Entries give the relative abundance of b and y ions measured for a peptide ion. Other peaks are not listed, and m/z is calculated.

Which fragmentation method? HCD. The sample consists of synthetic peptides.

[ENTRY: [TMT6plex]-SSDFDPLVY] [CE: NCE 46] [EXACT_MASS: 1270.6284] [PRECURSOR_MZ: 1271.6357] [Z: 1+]
|Mass|RelativeIntensity [%]|Annotation|
|---:|---:|---:|
|182.081|2|y1|
|317.202|25|b1|
|404.234|17|b2|
|519.261|100|b3|
|666.330|6|b4|
|781.357|19|b5|

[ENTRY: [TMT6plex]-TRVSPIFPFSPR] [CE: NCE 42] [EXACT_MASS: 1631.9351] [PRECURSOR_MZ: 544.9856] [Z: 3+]
|Mass|RelativeIntensity [%]|Annotation|
|---:|---:|---:|
|175.119|24|y1|
|244.163|29|b2 2+|
|272.172|18|y2|
|293.697|3|b3 2+|
|302.166|26|y5 2+|
|331.218|4|b1|
|337.213|15|b4 2+|
|359.204|18|y3|
|375.700|2|y6 2+|
|385.740|14|b5 2+|
|442.282|42|b6 2+|
|487.319|4|b2|
|506.272|31|y4|
|515.816|56|b7 2+|
|564.342|17|b8 2+|
|603.325|100|y5|
|637.877|7|b9 2+|
|673.419|3|b4|
|681.393|4|b10 2+|
|750.393|30|y6|
|770.472|2|b5|
|863.477|5|y7|
|883.556|10|b6|
|960.530|9|y8|
|1030.625|8|b7|
|1047.562|5|y9|
|1146.631|3|y10|

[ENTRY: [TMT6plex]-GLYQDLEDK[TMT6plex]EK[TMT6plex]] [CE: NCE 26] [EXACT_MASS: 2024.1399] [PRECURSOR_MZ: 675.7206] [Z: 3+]
|Mass|RelativeIntensity [%]|Annotation|
|---:|---:|---:|
|287.192|3|b1|
|376.276|10|y1|
|400.276|8|b2|
|431.792|92|y3 2+|
|489.305|25|y4 2+|
|505.318|3|y2|
|553.827|5|y5 2+|
|563.339|4|b3|
|610.369|100|y6 2+|
|667.882|6|y7 2+|
|691.398|4|b4|
|731.911|7|y8 2+|
|760.922|6|b9 2+|
|806.425|47|b5|
|813.443|15|y9 2+|
|825.443|15|b10 2+|
|862.576|4|y3|
|869.985|6|y10 2+|
|919.509|3|b6|
|977.603|1|y4|
|1048.551|9|b7|
|1106.646|2|y5|
|1163.578|33|b8|

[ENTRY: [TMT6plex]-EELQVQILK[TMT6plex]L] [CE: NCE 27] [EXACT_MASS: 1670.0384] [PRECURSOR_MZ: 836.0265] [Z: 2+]
|Mass|RelativeIntensity [%]|Annotation|
|---:|---:|---:|
|359.213|13|b1|
|488.255|21|b2|
|489.360|21|y2|
|601.339|19|b3|
|602.444|17|y3|
|715.528|11|y4|
|729.398|23|b4|
|770.479|100|b9 2+|
|828.466|25|b5|
|843.586|26|y5|
|942.655|14|y6|
|956.525|12|b6|
|1069.609|12|b7|
|1070.714|10|y7|
|1182.693|13|b8|
|1312.840|5|y9|